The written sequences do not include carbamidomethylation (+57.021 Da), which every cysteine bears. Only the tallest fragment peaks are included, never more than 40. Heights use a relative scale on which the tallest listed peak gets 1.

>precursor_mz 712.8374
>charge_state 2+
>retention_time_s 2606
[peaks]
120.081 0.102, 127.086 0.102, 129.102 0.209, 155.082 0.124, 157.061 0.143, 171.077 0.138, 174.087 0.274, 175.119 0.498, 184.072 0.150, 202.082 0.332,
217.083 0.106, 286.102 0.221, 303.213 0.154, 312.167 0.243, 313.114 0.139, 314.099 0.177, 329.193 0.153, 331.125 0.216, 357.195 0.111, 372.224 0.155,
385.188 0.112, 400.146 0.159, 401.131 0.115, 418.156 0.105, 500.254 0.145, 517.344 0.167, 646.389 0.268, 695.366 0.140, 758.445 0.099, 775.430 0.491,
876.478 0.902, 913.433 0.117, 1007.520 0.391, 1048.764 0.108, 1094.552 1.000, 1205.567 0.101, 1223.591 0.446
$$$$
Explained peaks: a2 (174.087), y1 (175.119), b2-H2O (184.072), b2 (202.082), int SE (217.083), y2 (303.213), b3-H2O (313.114), b3-NH3 (314.099), b3 (331.125), b4-H2O (400.146), b4-NH3 (401.131), b4 (418.156), y4 (517.344), y5 (646.389), y6 (775.430), y7 (876.478), y8 (1007.520), y9 (1094.552), y10 (1223.591)
Hits:
  NSESMTEETLKR - 0.99
Elemental formula: C56H97N17O24S
Monoisotopic mass: 1423.6613 Da
Mass error: -0.7 ppm
Bond coverage: 9 of 11
Source protein: Carbamoyl-phosphate synthase [ammonia], mitochondrial (CPS1, P31327)
Location: 895-906
Taxon: Homo sapiens
Observed mass: 1423.660 Da
Order taken from the database: N1-S2, T9-L10

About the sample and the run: The origin of the sample is Homo sapiens. The sample: clinical group: histologically normal; time: adult; material: gallbladder; extract: basic reversed-phase peptide fractionation; method: basic reversed-phase fractionation, LTQ Orbitrap Elite; fraction: 21. Fragmented using HCD.